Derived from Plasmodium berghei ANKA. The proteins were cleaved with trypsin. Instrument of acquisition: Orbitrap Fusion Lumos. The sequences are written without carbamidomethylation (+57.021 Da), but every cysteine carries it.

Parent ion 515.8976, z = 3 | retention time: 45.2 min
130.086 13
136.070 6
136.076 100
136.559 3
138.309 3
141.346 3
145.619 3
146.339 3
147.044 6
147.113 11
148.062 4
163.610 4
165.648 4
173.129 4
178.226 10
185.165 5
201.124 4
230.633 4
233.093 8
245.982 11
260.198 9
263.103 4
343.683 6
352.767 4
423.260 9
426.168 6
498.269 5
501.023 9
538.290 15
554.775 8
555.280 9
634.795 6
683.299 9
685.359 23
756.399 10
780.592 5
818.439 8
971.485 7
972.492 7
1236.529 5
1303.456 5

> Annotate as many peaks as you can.
y1 +K (147.113) | y2 +I (260.198) | y3 +Y (423.260) | y4 +D (538.290) | y5 +F (685.359) | y6 +A (756.399) | y8 +NT (971.485) | y9++ +H (554.775) | y10++ +C (634.795) | y1-NH3 (130.086) | y11-NH3++ (683.299) | internal FD (263.103) | internal FDY (426.168) | immonium Y (136.076) | y9++ isotope (555.280) | y8 isotope (972.492)

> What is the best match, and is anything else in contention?
YNCHNTAFDYIK (99%)

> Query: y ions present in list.
y1, y2, y3, y4, y5, y6, y8, y9 and y10.

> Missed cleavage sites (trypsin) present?
Missed cleavages: none.